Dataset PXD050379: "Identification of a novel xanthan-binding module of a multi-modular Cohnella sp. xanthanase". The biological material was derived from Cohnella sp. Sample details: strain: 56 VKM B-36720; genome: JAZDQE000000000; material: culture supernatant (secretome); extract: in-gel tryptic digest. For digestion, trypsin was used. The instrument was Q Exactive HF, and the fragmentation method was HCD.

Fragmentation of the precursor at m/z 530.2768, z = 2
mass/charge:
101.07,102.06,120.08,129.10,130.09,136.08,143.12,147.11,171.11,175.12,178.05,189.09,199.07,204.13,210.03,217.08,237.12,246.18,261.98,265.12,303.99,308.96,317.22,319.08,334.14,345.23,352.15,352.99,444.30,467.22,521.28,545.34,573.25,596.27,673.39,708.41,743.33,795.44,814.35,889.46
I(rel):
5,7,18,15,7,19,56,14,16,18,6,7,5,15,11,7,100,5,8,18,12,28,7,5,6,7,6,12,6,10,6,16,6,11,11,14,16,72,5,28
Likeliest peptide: TYSYTVGIR
Reliability: very high, 99%
Calculated monoisotopic mass: 1058.5397 Da | Precursor mass error: -0.6 ppm | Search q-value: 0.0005 | Neutral mass: 1058.539 Da | Order taken from the database: T1-Y2, G7-I8
Matched peaks:
immonium Y	136.08
internal-GI-CO	143.12
internal-GI	171.11
y1	175.12
a2	237.12
b2	265.12
b3-H2O	334.14
y3	345.23
b3	352.15
y4	444.30
prec-H2O^2	521.28
y5	545.34
y6	708.41
y7	795.44